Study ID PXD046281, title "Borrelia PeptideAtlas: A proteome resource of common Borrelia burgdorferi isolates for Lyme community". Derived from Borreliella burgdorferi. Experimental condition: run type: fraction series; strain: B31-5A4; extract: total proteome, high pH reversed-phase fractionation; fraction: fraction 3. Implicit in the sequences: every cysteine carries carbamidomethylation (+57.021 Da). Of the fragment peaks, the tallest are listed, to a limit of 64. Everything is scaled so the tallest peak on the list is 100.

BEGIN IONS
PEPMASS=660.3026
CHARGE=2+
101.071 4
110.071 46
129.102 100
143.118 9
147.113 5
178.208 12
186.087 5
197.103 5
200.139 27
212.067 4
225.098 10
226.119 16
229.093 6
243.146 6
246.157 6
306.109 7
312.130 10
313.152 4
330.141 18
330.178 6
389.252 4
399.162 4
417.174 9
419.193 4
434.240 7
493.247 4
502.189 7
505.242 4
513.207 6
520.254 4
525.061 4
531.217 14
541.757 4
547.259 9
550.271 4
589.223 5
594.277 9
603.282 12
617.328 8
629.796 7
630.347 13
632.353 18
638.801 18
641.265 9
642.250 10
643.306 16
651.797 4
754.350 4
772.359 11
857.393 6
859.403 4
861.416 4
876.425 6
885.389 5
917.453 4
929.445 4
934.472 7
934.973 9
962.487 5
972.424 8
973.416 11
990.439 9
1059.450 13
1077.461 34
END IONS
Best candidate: no confident match
Observed mass: 1318.591 Da